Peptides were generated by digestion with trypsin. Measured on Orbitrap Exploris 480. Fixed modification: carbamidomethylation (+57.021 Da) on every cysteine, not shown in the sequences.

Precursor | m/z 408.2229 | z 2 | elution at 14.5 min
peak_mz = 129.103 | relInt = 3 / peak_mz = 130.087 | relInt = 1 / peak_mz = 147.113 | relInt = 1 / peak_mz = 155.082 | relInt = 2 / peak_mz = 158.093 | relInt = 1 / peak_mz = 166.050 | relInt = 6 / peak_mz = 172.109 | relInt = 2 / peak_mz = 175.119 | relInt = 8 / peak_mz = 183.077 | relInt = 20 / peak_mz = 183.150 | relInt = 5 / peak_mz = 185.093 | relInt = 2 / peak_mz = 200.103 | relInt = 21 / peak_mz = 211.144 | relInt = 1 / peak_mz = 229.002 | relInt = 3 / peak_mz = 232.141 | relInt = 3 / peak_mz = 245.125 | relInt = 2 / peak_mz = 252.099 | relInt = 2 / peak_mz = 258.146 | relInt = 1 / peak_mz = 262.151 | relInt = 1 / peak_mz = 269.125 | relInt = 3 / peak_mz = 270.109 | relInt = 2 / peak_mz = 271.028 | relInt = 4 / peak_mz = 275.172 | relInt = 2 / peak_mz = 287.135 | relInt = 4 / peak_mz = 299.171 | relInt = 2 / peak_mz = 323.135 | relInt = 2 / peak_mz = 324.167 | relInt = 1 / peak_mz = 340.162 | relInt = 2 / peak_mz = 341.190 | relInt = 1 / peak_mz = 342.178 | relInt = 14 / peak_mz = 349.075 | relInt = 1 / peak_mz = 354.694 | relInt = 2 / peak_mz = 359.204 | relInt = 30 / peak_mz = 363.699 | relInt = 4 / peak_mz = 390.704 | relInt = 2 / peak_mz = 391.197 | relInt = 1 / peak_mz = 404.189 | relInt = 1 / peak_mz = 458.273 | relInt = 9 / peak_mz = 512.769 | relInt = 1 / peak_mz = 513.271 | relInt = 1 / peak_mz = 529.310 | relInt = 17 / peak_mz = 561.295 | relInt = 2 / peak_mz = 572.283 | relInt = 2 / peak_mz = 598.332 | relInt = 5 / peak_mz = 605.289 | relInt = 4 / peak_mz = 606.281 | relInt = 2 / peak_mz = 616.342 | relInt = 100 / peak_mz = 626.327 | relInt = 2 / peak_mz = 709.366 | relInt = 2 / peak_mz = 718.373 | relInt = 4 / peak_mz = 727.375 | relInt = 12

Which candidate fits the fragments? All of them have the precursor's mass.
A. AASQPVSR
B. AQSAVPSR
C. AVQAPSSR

AQSAVPSR, listed as B.

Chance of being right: 99%
Assignments:
- y6, 616.342
- y3, 359.204
- b2, 200.103
- b2-NH3, 183.077
- y5, 529.310
- y3-NH3, 342.178
- y7-NH3, 727.375
- y4, 458.273
- y1, 175.119
- y6-H2O, 598.332
- y7-H2O^2+, 363.699
- b3, 287.135
- b3-H2O, 269.125
- a2, 172.109
- b4-H2O, 340.162
- int. PS, 185.093
- b3-NH3, 270.109
- y2-NH3, 245.125
- int. SAV, 258.146
- y1-NH3, 158.093
- y2, 262.151
- y3-H2O, 341.190